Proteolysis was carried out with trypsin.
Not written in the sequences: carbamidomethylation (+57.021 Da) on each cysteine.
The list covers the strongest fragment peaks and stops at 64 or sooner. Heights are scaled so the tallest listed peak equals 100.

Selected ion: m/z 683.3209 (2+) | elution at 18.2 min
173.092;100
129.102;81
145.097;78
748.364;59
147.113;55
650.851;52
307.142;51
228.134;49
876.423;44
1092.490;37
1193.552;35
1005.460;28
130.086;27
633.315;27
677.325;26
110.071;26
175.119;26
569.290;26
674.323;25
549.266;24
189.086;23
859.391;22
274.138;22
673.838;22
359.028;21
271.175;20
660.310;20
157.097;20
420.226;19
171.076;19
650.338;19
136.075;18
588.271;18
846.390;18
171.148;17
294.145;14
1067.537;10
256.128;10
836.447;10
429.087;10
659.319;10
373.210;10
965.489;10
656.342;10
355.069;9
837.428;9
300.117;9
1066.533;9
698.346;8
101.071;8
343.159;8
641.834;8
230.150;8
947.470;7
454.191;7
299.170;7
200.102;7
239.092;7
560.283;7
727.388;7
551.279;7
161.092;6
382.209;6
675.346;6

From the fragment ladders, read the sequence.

Neutral precursor mass: 1364.627 Da, from m/z 683.3209 at charge 2+.

y ions, from the C-terminus, starting at water plus a proton (19.018):
y1 147.113: +128.095 = K
y2 307.142: +160.029 = C(+57.02)
y3 420.226: +113.084 = L/I
y4 549.266: +129.040 = E
y5 677.325: +128.059 = Q
y6 748.364: +71.039 = A
y7 876.423: +128.059 = Q
y8 1005.460: +129.037 = E
y9 1092.490: +87.030 = S
y10 1193.552: +101.062 = T
Interval from the last y ion to the full peptide (MH+): 172.08 = perhaps A + T (order unknown)

Reading the b ions from the N-terminus, with a proton (1.007) as the start:
b2 173.092: +172.085 = perhaps A + T (order unknown)
b3 274.138: +101.046 = T

From these steps alone: [gap 172.085]TSEQAQELCK. L is written for L/I.

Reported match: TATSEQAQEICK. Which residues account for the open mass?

TA weighs 172.085, for the gap of 172.085.
Whole peptide: calculated 1364.624 Da, measured 1364.627.

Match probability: 99%
Marked peaks: 101.071: imm Q | 129.102: y_1-H2O | 130.086: y_1-NH3 | 145.097: a_2 | 147.113: y_1 | 161.092: int TS-CO | 171.076: int TS-H2O | 173.092: b_2 | 189.086: int TS | 200.102: int QA | 256.128: b_3-H2O | 274.138: b_3 | 307.142: y_2 | 343.159: b_4-H2O | 420.226: y_3 | 549.266: y_4 | 588.271: y_10-H2O²⁺ | 659.319: y_5-H2O | 660.310: y_5-NH3 | 674.323: parent-H2O²⁺ | 677.325: y_5 | 748.364: y_6 | 859.391: y_7-NH3 | 876.423: y_7 | 1005.460: y_8 | 1092.490: y_9 | 1193.552: y_10
Probable co-eluting peptide: VGAATETALKEM(+15.99)K/2 at m/z 682.86, with 157.097: b_2 | 228.134: b_3 | 294.145: y_2 | 299.170: b_4 | 836.447: y_7 | 965.489: y_8